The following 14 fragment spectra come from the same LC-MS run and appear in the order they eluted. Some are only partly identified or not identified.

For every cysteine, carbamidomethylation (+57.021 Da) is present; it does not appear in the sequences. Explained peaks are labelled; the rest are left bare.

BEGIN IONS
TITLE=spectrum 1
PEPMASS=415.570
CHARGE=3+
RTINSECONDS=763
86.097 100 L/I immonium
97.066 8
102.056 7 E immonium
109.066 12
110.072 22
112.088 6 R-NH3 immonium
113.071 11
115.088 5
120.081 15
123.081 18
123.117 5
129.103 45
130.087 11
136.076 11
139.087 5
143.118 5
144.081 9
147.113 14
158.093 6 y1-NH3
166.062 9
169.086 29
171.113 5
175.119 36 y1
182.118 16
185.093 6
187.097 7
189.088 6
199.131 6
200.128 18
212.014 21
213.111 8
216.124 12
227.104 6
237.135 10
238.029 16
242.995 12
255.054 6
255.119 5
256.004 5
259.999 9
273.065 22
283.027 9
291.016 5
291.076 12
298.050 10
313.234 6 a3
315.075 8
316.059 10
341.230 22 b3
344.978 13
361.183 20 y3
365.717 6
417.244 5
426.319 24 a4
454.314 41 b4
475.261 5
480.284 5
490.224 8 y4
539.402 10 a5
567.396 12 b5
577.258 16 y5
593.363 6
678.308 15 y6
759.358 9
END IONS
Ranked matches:
1) RALILTSEGER [99%]

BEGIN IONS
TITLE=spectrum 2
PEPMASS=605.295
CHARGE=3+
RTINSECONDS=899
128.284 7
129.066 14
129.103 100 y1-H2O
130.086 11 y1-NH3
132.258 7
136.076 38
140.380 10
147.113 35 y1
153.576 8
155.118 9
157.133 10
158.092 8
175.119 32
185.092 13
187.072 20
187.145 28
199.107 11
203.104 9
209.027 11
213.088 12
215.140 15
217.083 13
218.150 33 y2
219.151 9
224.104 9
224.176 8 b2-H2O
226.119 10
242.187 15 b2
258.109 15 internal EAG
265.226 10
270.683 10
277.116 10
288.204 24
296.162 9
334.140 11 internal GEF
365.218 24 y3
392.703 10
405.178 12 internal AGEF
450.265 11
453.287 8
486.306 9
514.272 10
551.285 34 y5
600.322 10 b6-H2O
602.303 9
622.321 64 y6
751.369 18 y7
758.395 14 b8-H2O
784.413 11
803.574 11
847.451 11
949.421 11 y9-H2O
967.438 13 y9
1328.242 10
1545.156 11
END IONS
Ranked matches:
1) KLAGM(ox)TGTADTEAGEFAK [90%]

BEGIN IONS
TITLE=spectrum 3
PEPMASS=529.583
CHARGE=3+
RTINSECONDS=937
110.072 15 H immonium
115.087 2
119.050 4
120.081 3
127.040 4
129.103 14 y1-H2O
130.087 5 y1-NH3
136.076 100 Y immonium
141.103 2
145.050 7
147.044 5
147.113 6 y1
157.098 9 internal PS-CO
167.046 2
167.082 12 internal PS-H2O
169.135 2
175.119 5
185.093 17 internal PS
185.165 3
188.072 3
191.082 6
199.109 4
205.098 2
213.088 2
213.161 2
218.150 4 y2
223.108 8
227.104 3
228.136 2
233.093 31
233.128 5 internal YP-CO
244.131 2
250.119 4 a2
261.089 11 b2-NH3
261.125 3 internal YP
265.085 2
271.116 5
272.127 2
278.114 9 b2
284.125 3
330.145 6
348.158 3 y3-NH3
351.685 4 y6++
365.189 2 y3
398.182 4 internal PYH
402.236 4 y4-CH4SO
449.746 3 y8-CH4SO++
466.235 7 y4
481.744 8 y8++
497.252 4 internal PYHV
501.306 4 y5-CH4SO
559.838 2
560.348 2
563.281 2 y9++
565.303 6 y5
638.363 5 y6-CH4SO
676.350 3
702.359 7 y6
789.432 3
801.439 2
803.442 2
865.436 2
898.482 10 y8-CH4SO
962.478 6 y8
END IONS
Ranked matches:
1) YNPSYPYHVTM(ox)AK [99%]

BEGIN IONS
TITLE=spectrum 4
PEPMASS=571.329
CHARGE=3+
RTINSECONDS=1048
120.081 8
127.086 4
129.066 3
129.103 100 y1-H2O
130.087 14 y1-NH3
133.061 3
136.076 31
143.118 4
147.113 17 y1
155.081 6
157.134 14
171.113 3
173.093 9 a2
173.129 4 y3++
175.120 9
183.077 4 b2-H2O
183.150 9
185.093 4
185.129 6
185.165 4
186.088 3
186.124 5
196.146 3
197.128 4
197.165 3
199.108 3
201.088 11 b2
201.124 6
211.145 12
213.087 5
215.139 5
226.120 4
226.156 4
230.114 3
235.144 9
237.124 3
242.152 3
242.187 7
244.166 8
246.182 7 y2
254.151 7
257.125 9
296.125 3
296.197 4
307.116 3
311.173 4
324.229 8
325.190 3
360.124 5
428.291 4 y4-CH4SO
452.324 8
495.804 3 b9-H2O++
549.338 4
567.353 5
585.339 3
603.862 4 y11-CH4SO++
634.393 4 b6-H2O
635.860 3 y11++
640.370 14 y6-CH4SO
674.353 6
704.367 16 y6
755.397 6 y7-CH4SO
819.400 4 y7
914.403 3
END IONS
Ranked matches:
1) EAIKPLLKDPDM(ox)VVK [99%]

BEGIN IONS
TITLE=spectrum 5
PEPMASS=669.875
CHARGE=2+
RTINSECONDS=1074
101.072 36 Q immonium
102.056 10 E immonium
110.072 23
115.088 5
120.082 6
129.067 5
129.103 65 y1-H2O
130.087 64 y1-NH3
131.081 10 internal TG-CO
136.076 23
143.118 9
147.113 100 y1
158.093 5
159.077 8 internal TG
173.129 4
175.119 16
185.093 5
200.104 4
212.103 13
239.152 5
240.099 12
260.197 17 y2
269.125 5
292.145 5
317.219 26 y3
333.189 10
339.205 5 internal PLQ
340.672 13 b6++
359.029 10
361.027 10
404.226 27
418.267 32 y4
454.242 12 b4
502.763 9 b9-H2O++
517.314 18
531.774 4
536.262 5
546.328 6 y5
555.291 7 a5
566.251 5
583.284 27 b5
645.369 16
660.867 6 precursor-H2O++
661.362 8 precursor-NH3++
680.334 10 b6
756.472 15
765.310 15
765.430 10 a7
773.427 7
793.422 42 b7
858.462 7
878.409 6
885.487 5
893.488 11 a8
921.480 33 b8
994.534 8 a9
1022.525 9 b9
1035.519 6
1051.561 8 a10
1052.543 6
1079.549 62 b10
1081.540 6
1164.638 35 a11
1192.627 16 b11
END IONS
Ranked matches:
1) (pyro)-QSVREPLQTGIK [99%]

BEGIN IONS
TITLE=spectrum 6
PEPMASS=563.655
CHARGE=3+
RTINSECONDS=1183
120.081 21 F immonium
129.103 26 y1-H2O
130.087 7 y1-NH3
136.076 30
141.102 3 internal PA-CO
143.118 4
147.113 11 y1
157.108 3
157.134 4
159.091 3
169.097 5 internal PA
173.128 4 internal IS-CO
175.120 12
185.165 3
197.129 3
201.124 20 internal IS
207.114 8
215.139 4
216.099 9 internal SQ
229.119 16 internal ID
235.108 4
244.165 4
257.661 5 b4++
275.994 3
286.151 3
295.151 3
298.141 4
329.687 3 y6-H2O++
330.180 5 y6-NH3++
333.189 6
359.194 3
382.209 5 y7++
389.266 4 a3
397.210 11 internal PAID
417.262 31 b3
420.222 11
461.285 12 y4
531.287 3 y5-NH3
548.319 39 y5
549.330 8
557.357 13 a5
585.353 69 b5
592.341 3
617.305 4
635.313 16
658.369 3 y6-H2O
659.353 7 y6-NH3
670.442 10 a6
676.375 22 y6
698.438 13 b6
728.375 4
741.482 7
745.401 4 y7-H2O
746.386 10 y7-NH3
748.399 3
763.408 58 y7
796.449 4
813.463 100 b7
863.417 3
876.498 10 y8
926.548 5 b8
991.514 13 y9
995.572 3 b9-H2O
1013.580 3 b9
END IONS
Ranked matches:
1) RIFPAIDISQSGTRK [99%]

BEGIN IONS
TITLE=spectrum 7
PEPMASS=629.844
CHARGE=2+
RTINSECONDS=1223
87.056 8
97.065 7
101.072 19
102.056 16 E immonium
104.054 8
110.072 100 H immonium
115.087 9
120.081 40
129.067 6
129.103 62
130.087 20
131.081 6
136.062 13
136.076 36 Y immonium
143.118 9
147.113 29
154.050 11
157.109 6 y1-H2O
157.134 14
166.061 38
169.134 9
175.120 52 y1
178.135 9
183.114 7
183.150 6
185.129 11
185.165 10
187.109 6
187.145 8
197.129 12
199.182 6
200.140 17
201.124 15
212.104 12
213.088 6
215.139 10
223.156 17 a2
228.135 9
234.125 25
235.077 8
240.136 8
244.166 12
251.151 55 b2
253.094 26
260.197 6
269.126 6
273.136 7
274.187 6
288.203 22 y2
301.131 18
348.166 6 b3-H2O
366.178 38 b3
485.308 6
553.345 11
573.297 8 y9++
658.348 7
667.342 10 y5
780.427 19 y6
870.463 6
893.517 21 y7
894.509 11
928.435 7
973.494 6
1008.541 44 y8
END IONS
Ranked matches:
1) LHDIIYSELR [99%]

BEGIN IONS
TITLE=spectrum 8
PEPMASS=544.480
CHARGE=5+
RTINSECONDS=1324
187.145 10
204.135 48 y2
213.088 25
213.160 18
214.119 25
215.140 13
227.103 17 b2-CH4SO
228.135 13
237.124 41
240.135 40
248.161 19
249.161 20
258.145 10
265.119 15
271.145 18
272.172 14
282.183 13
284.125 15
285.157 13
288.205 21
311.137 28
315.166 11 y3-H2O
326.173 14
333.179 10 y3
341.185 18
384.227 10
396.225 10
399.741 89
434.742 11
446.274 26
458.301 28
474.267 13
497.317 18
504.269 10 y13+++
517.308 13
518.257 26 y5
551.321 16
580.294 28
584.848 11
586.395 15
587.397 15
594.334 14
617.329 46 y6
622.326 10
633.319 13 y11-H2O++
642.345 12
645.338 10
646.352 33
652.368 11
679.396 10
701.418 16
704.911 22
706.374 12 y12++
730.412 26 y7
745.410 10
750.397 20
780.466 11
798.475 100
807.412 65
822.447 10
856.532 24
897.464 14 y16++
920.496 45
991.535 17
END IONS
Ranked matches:
1) (ac)-M(ox)TTYLEKPADVKETWHLVNAEGK [70%]
2) M(ox)TTYLEK(ac)PADVKETWHLVNAEGK [20%]

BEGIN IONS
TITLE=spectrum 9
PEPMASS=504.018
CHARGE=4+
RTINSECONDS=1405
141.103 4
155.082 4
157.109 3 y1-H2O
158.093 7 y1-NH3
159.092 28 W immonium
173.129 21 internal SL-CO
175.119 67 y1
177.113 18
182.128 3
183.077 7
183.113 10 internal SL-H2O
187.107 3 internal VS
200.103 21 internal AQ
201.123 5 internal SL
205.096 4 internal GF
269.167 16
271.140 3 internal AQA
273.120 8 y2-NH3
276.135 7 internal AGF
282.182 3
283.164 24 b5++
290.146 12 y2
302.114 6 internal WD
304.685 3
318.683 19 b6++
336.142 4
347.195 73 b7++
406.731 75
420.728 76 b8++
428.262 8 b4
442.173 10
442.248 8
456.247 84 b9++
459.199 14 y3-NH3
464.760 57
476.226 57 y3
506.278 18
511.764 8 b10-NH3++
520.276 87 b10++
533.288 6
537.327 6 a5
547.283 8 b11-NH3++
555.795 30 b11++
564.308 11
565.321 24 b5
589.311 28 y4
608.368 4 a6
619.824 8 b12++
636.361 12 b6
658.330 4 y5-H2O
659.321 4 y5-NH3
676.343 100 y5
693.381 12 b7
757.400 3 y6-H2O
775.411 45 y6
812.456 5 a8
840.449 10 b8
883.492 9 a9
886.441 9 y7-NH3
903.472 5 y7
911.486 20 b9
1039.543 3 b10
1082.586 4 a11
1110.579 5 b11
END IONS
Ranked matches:
1) RLASHAGFAQAQVSLWDR [99%]

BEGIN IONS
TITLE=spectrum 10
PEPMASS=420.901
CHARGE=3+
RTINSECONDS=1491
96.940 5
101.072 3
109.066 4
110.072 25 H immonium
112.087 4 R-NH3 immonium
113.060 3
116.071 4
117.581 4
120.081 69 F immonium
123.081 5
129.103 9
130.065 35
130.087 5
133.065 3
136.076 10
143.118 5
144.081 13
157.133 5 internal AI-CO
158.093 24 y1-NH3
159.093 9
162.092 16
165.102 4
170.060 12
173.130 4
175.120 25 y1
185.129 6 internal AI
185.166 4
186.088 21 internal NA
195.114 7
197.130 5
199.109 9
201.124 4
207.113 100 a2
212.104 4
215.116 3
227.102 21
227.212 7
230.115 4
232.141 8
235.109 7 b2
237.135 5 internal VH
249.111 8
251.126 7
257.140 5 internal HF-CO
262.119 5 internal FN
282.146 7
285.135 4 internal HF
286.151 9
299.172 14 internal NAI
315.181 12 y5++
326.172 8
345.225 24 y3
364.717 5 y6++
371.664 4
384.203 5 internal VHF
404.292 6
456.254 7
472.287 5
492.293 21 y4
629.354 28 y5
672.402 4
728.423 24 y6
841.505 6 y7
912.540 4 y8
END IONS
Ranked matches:
1) SFNAIVHFVAR [99%]

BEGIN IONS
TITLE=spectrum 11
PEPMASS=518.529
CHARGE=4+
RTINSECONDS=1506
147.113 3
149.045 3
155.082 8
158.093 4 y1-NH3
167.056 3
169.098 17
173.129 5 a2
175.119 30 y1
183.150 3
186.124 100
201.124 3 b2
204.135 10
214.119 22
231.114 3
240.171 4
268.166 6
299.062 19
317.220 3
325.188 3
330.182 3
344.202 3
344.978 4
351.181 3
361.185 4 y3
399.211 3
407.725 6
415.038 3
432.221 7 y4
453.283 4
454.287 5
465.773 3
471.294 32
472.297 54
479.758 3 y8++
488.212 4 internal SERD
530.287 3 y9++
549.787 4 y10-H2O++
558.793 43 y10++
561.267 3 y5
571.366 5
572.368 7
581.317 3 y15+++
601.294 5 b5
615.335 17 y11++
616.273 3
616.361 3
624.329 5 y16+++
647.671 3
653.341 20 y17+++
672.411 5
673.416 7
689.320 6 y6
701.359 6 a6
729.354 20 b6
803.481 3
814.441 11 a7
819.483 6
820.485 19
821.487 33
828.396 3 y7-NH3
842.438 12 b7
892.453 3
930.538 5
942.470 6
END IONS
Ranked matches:
1) LSERDQLIGTLRQEAADR [99%]

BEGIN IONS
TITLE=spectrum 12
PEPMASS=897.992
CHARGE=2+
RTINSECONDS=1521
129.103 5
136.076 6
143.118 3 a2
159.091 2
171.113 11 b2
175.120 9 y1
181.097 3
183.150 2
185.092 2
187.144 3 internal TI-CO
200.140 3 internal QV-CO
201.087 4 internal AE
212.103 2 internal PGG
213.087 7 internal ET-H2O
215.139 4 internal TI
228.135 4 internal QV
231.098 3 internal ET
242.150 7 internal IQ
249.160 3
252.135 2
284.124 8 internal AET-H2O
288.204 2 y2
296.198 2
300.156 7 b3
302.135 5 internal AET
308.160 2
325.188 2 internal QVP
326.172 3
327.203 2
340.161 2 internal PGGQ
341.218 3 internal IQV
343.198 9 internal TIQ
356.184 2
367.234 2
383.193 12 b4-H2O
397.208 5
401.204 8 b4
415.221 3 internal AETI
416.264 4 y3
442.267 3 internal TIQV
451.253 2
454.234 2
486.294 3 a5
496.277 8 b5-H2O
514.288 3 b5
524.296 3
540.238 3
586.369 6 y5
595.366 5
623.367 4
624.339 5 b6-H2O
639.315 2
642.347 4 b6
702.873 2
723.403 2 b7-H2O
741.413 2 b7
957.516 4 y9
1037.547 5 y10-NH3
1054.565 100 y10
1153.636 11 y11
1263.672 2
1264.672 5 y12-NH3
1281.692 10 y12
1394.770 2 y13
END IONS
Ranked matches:
1) VAETIQVPGGQEAVQLR [99%]

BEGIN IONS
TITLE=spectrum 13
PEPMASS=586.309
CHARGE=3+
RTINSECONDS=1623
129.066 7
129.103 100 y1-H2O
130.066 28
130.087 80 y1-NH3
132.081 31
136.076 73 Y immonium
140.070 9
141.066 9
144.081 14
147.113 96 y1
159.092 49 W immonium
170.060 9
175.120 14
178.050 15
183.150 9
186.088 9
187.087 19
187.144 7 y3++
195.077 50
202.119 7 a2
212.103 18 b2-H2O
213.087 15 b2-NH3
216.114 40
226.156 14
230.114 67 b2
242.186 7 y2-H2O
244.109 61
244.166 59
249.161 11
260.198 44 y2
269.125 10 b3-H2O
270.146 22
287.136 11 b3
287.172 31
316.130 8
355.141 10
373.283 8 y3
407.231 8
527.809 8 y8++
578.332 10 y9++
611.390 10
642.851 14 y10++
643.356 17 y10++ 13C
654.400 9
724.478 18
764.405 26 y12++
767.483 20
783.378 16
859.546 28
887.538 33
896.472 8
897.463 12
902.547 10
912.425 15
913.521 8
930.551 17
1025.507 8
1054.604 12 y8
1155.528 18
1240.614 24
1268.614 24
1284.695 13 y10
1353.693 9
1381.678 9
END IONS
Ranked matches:
1) TQGWETSFRYQIIK [99%]

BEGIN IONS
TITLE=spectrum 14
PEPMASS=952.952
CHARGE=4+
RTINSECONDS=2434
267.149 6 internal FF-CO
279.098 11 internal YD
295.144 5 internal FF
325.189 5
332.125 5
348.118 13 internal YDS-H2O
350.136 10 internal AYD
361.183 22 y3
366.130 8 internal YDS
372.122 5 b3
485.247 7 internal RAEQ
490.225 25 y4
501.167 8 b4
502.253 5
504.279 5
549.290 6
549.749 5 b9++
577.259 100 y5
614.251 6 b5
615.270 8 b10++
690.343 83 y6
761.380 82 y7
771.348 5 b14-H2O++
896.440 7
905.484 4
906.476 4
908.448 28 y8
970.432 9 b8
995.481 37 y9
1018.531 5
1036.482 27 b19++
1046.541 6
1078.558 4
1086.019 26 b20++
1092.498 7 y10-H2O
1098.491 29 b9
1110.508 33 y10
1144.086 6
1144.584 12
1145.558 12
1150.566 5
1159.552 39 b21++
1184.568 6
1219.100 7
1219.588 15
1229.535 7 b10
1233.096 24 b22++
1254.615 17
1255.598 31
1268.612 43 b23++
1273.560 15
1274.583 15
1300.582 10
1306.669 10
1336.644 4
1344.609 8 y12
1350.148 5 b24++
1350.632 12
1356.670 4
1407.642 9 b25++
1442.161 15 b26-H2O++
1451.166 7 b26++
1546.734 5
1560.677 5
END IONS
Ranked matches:
1) (pyro)-QMEEIRAEQMASATAGLRDVFFAYDSFAISEEGR [99%]

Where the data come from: Organism(s): Nitrospira moscoviensis. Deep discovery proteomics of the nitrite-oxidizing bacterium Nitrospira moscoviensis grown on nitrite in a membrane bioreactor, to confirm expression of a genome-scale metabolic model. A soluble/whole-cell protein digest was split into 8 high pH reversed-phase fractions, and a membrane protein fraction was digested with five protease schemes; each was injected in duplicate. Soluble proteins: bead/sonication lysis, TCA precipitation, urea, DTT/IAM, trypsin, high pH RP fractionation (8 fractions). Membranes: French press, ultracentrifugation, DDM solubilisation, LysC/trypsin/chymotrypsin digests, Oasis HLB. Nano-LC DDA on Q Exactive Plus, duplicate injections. The sample: strain: M-1; genome: NZ_CP011801.1; material: cells; medium: NOB mineral salts medium with nitrite; setting: membrane bioreactor, steady state; extract: membrane protein fraction (DDM solubilised). Proteolysis: trypsin.